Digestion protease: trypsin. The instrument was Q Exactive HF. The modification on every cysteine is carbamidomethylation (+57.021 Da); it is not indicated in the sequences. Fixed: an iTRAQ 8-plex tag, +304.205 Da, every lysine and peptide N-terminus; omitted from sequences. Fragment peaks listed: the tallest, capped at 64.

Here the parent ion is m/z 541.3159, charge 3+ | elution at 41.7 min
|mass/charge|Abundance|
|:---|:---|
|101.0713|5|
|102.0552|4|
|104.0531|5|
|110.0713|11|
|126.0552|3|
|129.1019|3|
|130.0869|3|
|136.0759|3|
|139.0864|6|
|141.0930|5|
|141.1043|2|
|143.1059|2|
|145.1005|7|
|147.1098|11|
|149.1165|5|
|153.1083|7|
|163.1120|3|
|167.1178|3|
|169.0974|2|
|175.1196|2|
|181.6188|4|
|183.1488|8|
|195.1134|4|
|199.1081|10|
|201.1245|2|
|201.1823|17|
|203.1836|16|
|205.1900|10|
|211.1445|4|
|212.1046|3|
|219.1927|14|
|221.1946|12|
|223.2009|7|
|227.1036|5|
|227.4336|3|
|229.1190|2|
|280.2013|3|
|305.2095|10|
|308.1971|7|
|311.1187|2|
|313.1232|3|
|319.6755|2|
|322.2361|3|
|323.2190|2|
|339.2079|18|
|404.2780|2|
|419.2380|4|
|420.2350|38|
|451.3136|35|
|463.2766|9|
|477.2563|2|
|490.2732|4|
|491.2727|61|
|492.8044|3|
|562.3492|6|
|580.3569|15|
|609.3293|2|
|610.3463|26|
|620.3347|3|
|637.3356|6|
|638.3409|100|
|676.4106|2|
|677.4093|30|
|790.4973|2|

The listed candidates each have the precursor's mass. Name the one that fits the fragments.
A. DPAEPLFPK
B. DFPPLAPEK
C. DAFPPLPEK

C, i.e. DAFPPLPEK.

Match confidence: 0.99
Labelled peaks: 638.3409 = b3, 491.2727 = b2, 420.2350 = b1, 451.3136 = y1, 677.4093 = y3, 610.3463 = a3, 339.2079 = y3^2, 580.3569 = y2, 305.2095 = intact tag, 463.2766 = a2, 183.1488 = internal-PL-28, 308.1971 = internal-PPL, 562.3492 = y2-18, 195.1134 = internal-PP, 102.0552 = imm E, 211.1445 = internal-PL, 167.1178 = internal-PP-28, 492.8044 = y6^2, 620.3347 = b3-18, 790.4973 = y4